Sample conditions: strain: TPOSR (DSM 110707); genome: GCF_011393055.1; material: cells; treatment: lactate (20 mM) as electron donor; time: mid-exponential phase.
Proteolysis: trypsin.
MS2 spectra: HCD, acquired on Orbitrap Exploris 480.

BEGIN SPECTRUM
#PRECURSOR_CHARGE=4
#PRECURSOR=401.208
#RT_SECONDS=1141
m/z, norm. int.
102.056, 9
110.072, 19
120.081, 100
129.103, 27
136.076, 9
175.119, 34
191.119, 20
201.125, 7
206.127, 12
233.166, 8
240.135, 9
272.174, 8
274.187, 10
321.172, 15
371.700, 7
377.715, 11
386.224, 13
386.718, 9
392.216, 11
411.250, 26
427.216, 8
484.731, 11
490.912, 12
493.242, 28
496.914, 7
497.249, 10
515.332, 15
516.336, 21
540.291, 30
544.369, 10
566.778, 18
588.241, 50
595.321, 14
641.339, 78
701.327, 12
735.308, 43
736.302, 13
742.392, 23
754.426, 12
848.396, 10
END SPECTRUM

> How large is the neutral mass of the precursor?
Applying (m/z − 1.00728) × 4 yields 1600.803 Da.

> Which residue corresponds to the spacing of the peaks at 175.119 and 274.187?
The gap comes to 99.068. The residue that fits is valine (V), residue mass 99.068.

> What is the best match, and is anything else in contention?
LNRDSDFLTEHVR (very high)

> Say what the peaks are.
175.119: y(1), 274.187: y(2), 411.250: y(3), 206.127: y(3)++, 540.291: y(4), 641.339: y(5), 321.172: y(5)++, 754.426: y(6), 377.715: y(6)++, 496.914: y(12)+++, 701.327: b(6), 848.396: b(7), 102.056: imm E, 110.072: imm H, 120.081: imm F, 497.249: y(12)+++ 13C

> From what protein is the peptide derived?
Flagellar biosynthesis protein FlhA (flhA, A0A1M6FVV8, Desulfofundulus thermosubterraneus), residues 561 to 573.

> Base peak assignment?
The peak at m/z 120.081 is imm F: the immonium ion of phenylalanine.

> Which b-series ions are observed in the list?
b6 and b7.

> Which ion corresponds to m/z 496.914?
Identity of m/z 496.914: y(12)+++ - the last 12 residues (NRDSDFLTEHVR), charge 3+.